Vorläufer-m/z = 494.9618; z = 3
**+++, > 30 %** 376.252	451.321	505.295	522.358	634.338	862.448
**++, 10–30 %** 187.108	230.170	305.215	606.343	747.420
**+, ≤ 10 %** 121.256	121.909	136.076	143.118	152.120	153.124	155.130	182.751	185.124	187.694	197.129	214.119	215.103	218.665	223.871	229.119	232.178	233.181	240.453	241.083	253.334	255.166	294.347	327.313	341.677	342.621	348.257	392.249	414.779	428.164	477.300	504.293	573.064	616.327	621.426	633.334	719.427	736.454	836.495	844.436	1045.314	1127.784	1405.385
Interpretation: [TMTpro]-AEEIDVAK[TMTpro]
Match confidence: 99%
Molecular formula: C53[13C]14H113N11[15N]4O21
Error: +3.3 ppm
Share of listed intensity explained: 85%
Cleavages seen: 7 of 7
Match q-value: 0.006
Source protein: Microtubule-associated protein 1B (Map1b, P15205)
Location: 838-845
Taxon: Rattus norvegicus
Observed mass: 1481.864 Da
Order not shown by the fragments: none
Assignments:
  187.108 internal-DV-CO
  215.103 internal-DV
  229.119 internal-ID
  305.215 intact tag
  348.257 a1
  376.252 b1
  451.321 y1
  477.300 a2
  505.295 b2
  522.358 y2
  606.343 a3
  616.327 b3-H2O
  621.426 y3
  634.338 b3
  719.427 y4-NH3
  736.454 y4
  747.420 b4
  844.436 b5-H2O
  862.448 b5

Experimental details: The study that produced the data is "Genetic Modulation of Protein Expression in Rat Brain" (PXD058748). The sample was sourced from Rattus norvegicus. The sample: material: whole brain. The peptides result from digestion with trypsin. Measured on Orbitrap Fusion (HCD).